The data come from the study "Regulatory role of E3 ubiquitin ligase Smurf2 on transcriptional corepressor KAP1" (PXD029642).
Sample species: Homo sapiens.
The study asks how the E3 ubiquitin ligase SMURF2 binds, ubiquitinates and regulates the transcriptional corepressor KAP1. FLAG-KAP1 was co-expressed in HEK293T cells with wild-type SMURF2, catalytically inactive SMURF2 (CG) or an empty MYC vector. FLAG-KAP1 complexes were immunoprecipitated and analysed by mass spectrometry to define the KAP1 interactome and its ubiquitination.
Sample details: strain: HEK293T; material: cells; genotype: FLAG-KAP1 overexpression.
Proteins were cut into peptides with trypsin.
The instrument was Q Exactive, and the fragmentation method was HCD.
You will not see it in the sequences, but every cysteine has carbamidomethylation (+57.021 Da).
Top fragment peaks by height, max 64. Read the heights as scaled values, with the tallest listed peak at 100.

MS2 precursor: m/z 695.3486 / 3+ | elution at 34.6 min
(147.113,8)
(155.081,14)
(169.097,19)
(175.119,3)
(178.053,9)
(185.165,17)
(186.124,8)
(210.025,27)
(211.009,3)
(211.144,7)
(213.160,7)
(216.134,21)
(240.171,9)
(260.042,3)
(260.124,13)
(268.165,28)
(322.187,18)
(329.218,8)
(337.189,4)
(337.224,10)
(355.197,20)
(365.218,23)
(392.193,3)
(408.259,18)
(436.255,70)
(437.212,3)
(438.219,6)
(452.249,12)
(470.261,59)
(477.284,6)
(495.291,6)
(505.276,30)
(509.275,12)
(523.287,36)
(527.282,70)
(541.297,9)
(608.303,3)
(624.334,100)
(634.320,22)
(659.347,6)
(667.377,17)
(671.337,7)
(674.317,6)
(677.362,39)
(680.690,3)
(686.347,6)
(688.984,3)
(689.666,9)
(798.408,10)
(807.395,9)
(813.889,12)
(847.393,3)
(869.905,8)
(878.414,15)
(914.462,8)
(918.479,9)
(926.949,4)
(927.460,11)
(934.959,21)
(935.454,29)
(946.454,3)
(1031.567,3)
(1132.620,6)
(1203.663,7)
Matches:
1. SKIEGEKEQQEGYFGQVK | 0.90
Mods: none
Chemical formula: C91H142N24O32
Intensity explained: 16%
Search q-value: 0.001
Precursor neutral mass: 2083.024 Da
Annotation:
935.45: y16^2 M+1
216.13: b2
934.96: y16^2
878.41: y15^2
813.89: y14^2
927.46: y8
798.41: y7
689.67: p-NH3^3
147.11: y1
329.22: b3
869.91: y15-NH3^2
847.39: b15-NH3^2